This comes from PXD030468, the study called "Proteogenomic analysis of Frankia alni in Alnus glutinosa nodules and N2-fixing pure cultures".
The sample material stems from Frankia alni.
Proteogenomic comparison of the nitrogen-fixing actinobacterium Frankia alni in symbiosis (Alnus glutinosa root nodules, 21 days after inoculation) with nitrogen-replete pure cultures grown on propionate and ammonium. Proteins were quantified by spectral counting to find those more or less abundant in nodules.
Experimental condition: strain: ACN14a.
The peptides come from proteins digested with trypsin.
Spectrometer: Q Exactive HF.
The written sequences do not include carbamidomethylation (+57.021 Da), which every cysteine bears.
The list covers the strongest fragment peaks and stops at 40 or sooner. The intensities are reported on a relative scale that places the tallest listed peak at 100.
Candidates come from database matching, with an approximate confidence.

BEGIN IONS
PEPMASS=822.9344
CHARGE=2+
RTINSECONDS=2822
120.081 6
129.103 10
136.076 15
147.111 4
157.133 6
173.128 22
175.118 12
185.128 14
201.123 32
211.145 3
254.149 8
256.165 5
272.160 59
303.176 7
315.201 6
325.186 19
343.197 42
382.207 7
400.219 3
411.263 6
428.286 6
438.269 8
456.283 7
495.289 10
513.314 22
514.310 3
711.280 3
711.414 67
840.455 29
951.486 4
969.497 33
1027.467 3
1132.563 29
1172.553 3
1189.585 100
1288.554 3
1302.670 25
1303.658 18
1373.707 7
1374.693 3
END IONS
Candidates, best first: {"SLAALGYEEPTPIQR": "99%"}
Modified residues: none
Backbone bonds with an ion: 10 of 14
From protein: RNA helicase (deaD, Q0RTL3)
Residues: 71-85
Organism: Frankia alni
Assigned peaks: imm(Y) at 136.076, int LA-CO at 157.133, a2 at 173.128, y1 at 175.118, int LA at 185.128, b2 at 201.123, int PI at 211.145, b3-H2O at 254.149, int LAA at 256.165, b3 at 272.160, y2 at 303.176, a4 at 315.201, b4-H2O at 325.186, b4 at 343.197, a5 at 428.286, b5-H2O at 438.269, b5 at 456.283, b6-H2O at 495.289, y4 at 513.314, y6 at 711.414, y7 at 840.455, y8-H2O at 951.486, y8 at 969.497, b11 at 1132.563, y10-NH3 at 1172.553, y10 at 1189.585, y11 at 1302.670, y12 at 1373.707